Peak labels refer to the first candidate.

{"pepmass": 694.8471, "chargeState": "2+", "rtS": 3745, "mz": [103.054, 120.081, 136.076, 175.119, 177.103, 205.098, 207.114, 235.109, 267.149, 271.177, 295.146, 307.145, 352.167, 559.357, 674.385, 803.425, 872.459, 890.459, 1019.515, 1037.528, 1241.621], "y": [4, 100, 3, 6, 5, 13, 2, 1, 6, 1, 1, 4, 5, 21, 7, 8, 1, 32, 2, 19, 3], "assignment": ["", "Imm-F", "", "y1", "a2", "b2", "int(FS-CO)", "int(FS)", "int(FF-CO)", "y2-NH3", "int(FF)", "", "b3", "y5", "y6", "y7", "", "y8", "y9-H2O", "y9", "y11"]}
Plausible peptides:
- FGFFSEDGTILR (prob. 0.99)
Mass error: +1.7 ppm
Backbone bonds with an ion: 8 of 11
Protein: Uncharacterized protein (TPE_2219, S6A1I2)
Location: 76-87
Precursor neutral mass: 1387.680 Da

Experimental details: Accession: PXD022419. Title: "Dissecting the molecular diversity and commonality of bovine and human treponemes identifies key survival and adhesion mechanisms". The sample: organism: Treponema pedis; material: cell pellet. The enzyme used for digestion was trypsin. The instrument was Q Exactive.